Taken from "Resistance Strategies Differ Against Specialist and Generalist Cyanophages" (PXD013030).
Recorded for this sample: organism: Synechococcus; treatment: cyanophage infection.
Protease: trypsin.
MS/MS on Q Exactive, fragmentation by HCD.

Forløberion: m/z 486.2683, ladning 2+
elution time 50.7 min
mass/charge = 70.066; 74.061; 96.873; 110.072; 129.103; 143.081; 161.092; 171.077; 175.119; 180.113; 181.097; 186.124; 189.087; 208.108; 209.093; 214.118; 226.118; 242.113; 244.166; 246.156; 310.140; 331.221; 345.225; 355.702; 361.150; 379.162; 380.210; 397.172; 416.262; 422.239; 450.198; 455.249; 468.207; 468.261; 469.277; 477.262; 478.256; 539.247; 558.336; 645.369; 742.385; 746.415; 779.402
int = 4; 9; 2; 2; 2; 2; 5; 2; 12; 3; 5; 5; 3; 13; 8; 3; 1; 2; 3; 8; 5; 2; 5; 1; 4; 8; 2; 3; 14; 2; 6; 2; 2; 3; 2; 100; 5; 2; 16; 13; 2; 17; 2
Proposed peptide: QPTSAAAVAR
Estimated probability: 0.99
PTMs: none
Calculated mass: 970.5196 Da
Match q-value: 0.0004
Measured neutral mass: 970.522 Da
Explained peaks: 70.066 -> Imm-P, 74.061 -> Imm-T, 143.081 -> internal-AA, 161.092 -> internal-TS-CO, 171.077 -> internal-TS-H2O, 175.119 -> y1+, 189.087 -> internal-TS, 208.108 -> b2-H2O+, 209.093 -> b2-NH3+, 214.118 -> internal-AAA, 226.118 -> b2+, 246.156 -> y2+, 310.140 -> b3-NH3+, 345.225 -> y3+, 397.172 -> b4-NH3+, 416.262 -> y4+, 422.239 -> y9++, 468.207 -> b5-NH3+, 477.262 -> precursor-H2O++, 539.247 -> b6-NH3+, 558.336 -> y6+, 645.369 -> y7+, 746.415 -> y8+, 779.402 -> b9-H2O+